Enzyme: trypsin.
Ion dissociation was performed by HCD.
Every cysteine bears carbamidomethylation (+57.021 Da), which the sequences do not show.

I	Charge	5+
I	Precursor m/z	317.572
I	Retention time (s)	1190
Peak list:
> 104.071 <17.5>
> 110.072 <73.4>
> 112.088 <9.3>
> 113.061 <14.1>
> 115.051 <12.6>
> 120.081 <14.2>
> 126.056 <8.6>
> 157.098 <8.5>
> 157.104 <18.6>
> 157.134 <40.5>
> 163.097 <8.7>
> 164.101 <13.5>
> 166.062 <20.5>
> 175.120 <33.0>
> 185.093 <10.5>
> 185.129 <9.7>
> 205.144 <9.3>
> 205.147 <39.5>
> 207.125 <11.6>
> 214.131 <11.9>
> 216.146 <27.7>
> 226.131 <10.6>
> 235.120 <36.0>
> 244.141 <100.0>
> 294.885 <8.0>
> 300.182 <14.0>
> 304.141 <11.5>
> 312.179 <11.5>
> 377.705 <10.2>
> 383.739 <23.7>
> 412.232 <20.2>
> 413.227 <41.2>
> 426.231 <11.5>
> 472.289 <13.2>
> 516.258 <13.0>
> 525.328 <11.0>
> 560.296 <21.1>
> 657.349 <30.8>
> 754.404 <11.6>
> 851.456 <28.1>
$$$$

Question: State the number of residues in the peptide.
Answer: Its length is 14 residues.

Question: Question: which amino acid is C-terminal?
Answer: R, that is, arginine.

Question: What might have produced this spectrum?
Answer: RSPASPHPPPFTHR, probability 99%

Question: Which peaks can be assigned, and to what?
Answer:
110.07 Imm-H
112.09 Imm-R-NH3
120.08 Imm-F
157.10 internal SP-CO
175.12 y_1
185.09 internal SP
207.13 internal PH-CO
216.15 a_2
226.13 b_2-H2O
235.12 internal PH
244.14 b_2
312.18 y_2
377.71 y_6++
412.23 b_4
413.23 y_3
426.23 y_7++
560.30 y_4
657.35 y_5
754.40 y_6
851.46 y_7

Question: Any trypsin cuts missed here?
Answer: 1; cleavage was missed after R1.